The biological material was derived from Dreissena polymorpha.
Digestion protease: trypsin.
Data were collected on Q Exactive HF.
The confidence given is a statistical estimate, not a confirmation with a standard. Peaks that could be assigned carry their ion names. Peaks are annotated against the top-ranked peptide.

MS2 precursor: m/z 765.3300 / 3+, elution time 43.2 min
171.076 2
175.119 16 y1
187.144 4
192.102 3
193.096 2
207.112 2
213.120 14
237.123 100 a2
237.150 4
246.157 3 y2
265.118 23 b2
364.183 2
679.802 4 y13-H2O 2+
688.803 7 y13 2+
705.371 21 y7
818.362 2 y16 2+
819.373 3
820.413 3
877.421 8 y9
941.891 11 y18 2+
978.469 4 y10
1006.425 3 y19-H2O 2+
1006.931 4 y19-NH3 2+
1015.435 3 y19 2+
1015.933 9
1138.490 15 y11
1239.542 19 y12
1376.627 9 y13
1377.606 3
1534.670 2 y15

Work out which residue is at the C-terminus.
That is arginine (R).

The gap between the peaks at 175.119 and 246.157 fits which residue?
The peaks are 71.038 apart, matching alanine (A) with residue mass 71.037.

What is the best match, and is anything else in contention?
TYFSC(cam)TSAHTC(cam)TGDGTAMVAR
How sure: high

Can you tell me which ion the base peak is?
Identity of m/z 237.123: a2 - the first 2 residues (TY), charge 1+, minus CO.

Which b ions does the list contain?
b2.